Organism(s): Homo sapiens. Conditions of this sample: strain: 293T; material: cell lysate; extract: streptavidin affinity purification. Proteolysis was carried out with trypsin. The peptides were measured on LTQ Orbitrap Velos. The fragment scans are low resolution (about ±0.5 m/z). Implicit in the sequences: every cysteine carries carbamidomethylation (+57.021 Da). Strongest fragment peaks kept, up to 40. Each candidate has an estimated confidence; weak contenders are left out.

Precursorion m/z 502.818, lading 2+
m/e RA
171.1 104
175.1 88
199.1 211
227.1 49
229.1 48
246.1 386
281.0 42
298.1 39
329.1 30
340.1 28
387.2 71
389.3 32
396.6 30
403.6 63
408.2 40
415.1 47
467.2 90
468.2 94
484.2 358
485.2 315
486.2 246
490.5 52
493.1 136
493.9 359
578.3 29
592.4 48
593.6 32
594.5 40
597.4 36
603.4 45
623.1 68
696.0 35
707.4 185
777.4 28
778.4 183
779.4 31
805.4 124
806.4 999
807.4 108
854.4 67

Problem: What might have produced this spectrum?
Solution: VVVDALSGLK[+4.0251]
Estimated confidence: 99%

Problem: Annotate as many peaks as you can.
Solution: 171.1 is a2 | 199.1 is b2 | 246.1 is y2-H2O | 298.1 is b3 | 408.2 is y4 | 467.2 is b5-NH3 | 484.2 is b5 | 493.9 is precursor-H2O++ | 592.4 is y6 | 597.4 is b6 | 707.4 is y7 | 806.4 is y8 | 807.4 is y8 13C | 854.4 is b9